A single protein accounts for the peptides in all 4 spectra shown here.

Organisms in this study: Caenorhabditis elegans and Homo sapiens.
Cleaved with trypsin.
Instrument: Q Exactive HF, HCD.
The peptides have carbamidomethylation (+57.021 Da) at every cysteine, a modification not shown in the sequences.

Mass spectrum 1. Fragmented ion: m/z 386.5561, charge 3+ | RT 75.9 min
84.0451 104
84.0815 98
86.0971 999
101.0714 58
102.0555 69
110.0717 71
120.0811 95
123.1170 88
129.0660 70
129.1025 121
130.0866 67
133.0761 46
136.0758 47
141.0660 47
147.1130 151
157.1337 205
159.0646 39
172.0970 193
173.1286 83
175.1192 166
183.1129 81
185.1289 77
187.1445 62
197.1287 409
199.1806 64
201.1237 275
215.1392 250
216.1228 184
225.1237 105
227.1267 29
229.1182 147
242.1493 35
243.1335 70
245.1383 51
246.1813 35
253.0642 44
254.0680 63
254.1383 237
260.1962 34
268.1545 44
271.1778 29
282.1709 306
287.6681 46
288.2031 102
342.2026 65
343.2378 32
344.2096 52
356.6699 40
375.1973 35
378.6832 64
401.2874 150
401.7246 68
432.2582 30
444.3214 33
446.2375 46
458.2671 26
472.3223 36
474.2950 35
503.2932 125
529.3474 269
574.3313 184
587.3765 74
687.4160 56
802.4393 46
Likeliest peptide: ELLDLAAERK [very high]
Fragment assignments:
ion	m/z
immonium E-18	84.0451
immonium K-17	84.0815
immonium L/I	86.0971
a1	102.0555
y1-18	129.1025
y1-17	130.0866
y1	147.1130
a2	215.1392
b2-18	225.1237
b2	243.1335
y7^3	268.1545
y5^2	287.6681
int LLD	342.2026
y6^2	344.2096
y7^2	401.7246
y3	432.2582
y8^2	458.2671
y4	503.2932
y5	574.3313
y6	687.4160
y7	802.4393

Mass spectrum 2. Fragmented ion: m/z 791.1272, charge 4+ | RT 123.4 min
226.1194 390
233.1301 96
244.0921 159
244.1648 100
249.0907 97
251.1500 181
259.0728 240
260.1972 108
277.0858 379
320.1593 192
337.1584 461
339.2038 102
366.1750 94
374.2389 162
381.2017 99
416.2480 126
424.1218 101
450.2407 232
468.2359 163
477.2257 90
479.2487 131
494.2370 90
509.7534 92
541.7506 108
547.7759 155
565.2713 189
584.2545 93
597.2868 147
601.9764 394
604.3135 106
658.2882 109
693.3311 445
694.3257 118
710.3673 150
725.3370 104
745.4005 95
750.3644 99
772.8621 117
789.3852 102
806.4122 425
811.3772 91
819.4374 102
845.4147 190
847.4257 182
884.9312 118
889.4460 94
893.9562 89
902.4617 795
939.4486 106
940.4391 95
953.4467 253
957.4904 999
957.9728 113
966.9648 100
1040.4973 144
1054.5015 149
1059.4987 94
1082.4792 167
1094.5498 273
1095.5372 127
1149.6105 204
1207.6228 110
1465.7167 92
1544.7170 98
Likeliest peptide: AQHIDQLM[+15.9949]EM[+15.9949]EPQLEELHPDELENIK [very high]
Fragment assignments:
ion	m/z
int PQ	226.1194
int DQ	244.0921
int M[+15.9949]E-28	249.0907
int HI	251.1500
int M[+15.9949]E-18	259.0728
y2	260.1972
int M[+15.9949]E	277.0858
b3	337.1584
int PQL	339.2038
int HID	366.1750
y3	374.2389
int M[+15.9949]EM[+15.9949]	424.1218
b4	450.2407
b8^2	477.2257
y8^2	479.2487
int QHID	494.2370
b9^2	541.7506
y9^2	547.7759
b5	565.2713
int PDELE	584.2545
int PQLEE	597.2868
y15^3	601.9764
y10^2	604.3135
b6	693.3311
int PQLEEL	710.3673
y6	745.4005
b7-17	789.3852
b7	806.4122
y14-17^2	845.4147
b8-64	889.4460
y15-17^2	893.9562
y15^2	902.4617
b8	953.4467
y8	957.4904
y16-18^2	957.9728
y16^2	966.9648
y17^2	1040.4973
a9	1054.5015
b9	1082.4792
y9	1094.5498
y10	1207.6228
y12	1465.7167

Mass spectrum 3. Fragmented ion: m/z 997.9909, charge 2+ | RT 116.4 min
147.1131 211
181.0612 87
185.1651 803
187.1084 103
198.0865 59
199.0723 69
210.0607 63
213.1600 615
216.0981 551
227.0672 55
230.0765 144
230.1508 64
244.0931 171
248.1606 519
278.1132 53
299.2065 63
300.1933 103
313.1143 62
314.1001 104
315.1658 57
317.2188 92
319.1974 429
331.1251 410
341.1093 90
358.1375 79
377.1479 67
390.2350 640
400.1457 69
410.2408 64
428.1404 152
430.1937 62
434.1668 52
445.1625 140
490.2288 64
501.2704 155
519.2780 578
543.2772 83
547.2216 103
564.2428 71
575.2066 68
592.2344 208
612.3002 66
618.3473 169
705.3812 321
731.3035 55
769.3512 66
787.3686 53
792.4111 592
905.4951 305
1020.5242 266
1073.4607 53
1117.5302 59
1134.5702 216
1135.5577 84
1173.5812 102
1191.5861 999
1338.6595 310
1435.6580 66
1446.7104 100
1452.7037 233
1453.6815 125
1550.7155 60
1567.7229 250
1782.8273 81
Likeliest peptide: LVSQDNFGNDLSSVEAATK [very high]
Fragment assignments:
ion	m/z
y1	147.1131
a2	185.1651
int VS	187.1084
int SQ-18	198.0865
b2	213.1600
int SQ	216.0981
int DN	230.0765
y2-18	230.1508
int QD	244.0931
y2	248.1606
b3	300.1933
int SQD-18	313.1143
int VSQ	315.1658
y3	319.1974
int SQD	331.1251
int QDN	358.1375
int DNF	377.1479
y4	390.2350
b4-18	410.2408
int VSQD	430.1937
int DNFG	434.1668
y5-18	501.2704
y5	519.2780
b5	543.2772
y6	618.3473
y7	705.3812
b7-17	787.3686
y8	792.4111
y9	905.4951
y10	1020.5242
b10-17	1073.4607
y11-17	1117.5302
y11	1134.5702
y12-18	1173.5812
y12	1191.5861
y13	1338.6595
y14-17	1435.6580
y14	1452.7037
y15-17	1550.7155
y15	1567.7229
y17	1782.8273

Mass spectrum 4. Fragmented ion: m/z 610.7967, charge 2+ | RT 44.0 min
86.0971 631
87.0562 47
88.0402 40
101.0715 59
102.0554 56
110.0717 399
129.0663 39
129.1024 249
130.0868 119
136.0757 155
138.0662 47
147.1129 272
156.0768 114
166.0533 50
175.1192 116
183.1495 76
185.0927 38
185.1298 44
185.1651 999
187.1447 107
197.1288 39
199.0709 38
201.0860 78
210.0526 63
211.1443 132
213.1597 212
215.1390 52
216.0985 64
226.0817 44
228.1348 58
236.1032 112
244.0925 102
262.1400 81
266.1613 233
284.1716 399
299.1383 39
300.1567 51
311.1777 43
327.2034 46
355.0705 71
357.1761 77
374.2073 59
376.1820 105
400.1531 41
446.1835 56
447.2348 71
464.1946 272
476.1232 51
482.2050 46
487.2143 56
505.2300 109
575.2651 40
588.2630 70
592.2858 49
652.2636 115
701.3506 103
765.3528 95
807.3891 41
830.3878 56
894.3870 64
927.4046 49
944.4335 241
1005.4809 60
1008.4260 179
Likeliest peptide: VINELM[+15.9949]ENDK [very high]
Fragment assignments:
ion	m/z
immonium L/I	86.0971
immonium N	87.0562
immonium D	88.0402
immonium E	102.0554
y1-18	129.1024
y1-17	130.0868
y1	147.1129
a2	185.1651
b2	213.1597
y2	262.1400
b3	327.2034
int INE	357.1761
y3	376.1820
y4-18	487.2143
y4	505.2300
y5-64	588.2630
y5	652.2636
y6-64	701.3506
y6	765.3528
y7-64	830.3878
y7	894.3870
y8-64	944.4335
y8	1008.4260

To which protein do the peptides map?
Spectrin beta chain (unc-70, E0AHA7, Caenorhabditis elegans).